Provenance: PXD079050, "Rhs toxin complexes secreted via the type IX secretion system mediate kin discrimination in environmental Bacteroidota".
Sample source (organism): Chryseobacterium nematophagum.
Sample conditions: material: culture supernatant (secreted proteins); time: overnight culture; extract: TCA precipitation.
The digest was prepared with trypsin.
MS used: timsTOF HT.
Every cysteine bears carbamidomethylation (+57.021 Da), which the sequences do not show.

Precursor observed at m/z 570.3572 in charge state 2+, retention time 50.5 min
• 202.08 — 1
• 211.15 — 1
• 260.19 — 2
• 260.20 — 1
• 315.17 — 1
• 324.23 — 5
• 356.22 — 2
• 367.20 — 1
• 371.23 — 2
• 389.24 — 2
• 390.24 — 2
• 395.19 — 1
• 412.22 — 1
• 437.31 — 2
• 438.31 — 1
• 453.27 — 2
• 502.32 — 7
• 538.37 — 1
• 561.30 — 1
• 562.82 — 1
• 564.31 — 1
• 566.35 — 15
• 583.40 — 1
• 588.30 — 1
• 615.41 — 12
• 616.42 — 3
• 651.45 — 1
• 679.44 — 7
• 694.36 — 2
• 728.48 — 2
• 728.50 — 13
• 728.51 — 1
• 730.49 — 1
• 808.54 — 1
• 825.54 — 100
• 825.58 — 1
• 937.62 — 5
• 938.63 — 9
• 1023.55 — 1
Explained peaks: y2 at 260.20; y3 at 389.24; y4 at 502.32; y5 at 615.41; y6 at 728.50; y7 at 825.54; y8 at 938.63; b2 at 202.08; b3 at 315.17; b4 at 412.22; y3-H2O at 371.23; b4-NH3 at 395.19; internal LP at 211.15; internal ILE at 356.22; internal LPII at 437.31; internal PIILE at 566.35; internal PIILEI at 679.44
Assignment: SNLPIILEIK
Probability: 0.99
PTMs: none
Molecular formula: C53H94N12O15
Backbone bonds with an ion: 7 of 9
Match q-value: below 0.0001
Measured neutral mass: 1138.700 Da
Residues the ladder does not order: S1-N2, I9-K10